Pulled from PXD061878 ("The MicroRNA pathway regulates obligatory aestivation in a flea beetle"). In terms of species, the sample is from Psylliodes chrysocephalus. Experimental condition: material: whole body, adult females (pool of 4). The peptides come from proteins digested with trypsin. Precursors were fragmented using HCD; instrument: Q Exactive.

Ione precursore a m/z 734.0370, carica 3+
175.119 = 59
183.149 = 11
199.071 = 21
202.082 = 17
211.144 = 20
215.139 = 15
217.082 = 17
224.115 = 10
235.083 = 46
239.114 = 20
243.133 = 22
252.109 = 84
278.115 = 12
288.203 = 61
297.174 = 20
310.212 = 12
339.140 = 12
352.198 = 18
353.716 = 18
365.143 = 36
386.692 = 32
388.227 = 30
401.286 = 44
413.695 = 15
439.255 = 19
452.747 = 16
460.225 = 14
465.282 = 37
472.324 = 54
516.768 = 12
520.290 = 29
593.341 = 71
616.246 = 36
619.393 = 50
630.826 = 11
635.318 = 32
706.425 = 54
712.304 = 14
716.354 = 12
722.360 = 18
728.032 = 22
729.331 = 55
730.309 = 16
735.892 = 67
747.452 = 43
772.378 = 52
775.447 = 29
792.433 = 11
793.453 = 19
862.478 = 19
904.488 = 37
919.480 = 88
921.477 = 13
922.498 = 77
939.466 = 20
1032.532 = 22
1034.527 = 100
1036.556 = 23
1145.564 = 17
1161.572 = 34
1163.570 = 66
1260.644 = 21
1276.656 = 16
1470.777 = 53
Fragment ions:
* 175.119 = y1
* 183.149 = int(IP-CO)
* 199.071 = int(DT-H2O)
* 202.082 = int(SN)
* 211.144 = int(IP)
* 215.139 = int(TI)
* 217.082 = int(DT)
* 224.115 = a2
* 235.083 = b2-NH3
* 243.133 = int(EL)
* 252.109 = b2
* 278.115 = int(NY)
* 310.212 = int(PLV)
* 339.140 = b3
* 365.143 = int(SNY)
* 386.692 = y6 2+
* 413.695 = b7 2+
* 439.255 = int(PLVE)
* 460.225 = y7 2+
* 516.768 = y8 2+
* 520.290 = y4
* 616.246 = b5
* 630.826 = y10 2+
* 635.318 = y5
* 712.304 = b6-NH3
* 728.032 = precursor-NH3 3+
* 729.331 = b6
* 735.892 = y12 2+
* 772.378 = y6
* 792.433 = y13 2+
* 939.466 = b8
* 1032.532 = y8
* 1034.527 = y17-NH3 2+
* 1161.572 = y9
* 1260.644 = y10
* 1470.777 = y12
Proposed peptide: NHSNYIPLVELFHDTIMR selected as M+1
Certainty: 0.90
PTMs: none | Matched intensity: 52% | Bonds covered: 13 of 17 | Observed mass: 2199.089 Da (M+1 peak) | Stretches of unproven order: N1-H2, N4-Y5, T15-M17
Looks chimeric with: HTILQLSELEDGDQFAIIR [z=3] - b2 239.114, y2 288.203, b3 352.198, y3 401.286, b4 465.282, y4 472.324, b5 593.341, y5 619.393, b6 706.425, y6 747.452, b7 793.453, y7 862.478, b8 922.498, y10 1163.570, y11 1276.656